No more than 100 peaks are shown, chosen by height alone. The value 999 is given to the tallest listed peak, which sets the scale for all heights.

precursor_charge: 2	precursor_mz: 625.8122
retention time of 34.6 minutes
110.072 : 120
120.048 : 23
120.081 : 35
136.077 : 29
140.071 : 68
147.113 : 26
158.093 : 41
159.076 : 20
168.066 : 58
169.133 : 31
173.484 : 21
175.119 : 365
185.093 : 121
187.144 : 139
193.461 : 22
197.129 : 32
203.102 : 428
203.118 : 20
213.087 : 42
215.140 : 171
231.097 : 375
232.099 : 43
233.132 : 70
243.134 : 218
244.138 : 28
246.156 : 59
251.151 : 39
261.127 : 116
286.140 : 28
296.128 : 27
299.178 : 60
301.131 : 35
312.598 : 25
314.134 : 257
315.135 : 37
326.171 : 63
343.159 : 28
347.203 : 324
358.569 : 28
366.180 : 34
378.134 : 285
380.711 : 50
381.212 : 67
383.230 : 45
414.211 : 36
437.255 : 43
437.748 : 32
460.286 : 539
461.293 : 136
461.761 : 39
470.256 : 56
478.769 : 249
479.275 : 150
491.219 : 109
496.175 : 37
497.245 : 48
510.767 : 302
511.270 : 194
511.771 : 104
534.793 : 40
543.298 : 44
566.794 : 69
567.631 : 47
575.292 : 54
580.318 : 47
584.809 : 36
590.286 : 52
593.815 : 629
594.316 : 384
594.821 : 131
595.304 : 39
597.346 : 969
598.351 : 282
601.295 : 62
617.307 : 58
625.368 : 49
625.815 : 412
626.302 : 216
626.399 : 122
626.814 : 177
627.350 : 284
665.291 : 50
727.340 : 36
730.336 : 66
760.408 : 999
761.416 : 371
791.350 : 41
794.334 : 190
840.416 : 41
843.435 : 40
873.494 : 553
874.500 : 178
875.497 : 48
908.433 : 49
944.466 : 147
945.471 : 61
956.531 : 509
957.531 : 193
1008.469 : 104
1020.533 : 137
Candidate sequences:
1. TEM(ox)LYHLTAR - 0.99
Modified residues: oxidation on M3
Elemental formula: C54H87N15O17S
Calculated monoisotopic mass: 1249.6125 Da
Precursor error: -2.1 ppm
Matched intensity: 78%
Cleavages seen: 9 of 9
Protein match: DNA repair protein XRCC2 (XRCC2, O43543)
Residues: 55-64
Precursor neutral mass: 1249.610 Da
Peak identities:
110.072: imm(H)
136.077: imm(Y)
158.093: y1-NH3+
175.119: y1+
187.144: internal LT-CO
197.129: internal LT-H2O
203.102: a2+
213.087: b2-H2O+
215.140: internal LT
231.097: b2+
232.099: b2+ M+1
233.132: internal M(ox)L-CO
246.156: y2+
251.151: internal HL
261.127: internal M(ox)L
299.178: y5++
301.131: internal YH
314.134: b3-CH4SO+
315.135: b3-CH4SO+ M+1
347.203: y3+
378.134: b3+
380.711: y6++
414.211: internal LYH
437.255: y7++
460.286: y4+
461.293: y4+ M+1
478.769: y8-CH4SO++
479.275: y8-CH4SO++ M+1
491.219: b4+
510.767: y8++
511.270: y8++ M+1
511.771: y8++ M+2
575.292: y9++
580.318: y5-NH3+
590.286: b5-CH4SO+
593.815: precursor-CH4SO++
594.316: precursor-CH4SO++ M+1
594.821: precursor-CH4SO++ M+2
597.346: y5+
598.351: y5+ M+1
617.307: precursor-NH3++
625.815: precursor++
727.340: b6-CH4SO+
760.408: y6+
761.416: y6+ M+1
791.350: b6+
873.494: y7+
874.500: y7+ M+1
875.497: y7+ M+2
956.531: y8-CH4SO+
957.531: y8-CH4SO+ M+1
1020.533: y8+

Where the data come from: Source species: Homo sapiens. Proteins were digested with trypsin. These are HCD spectra.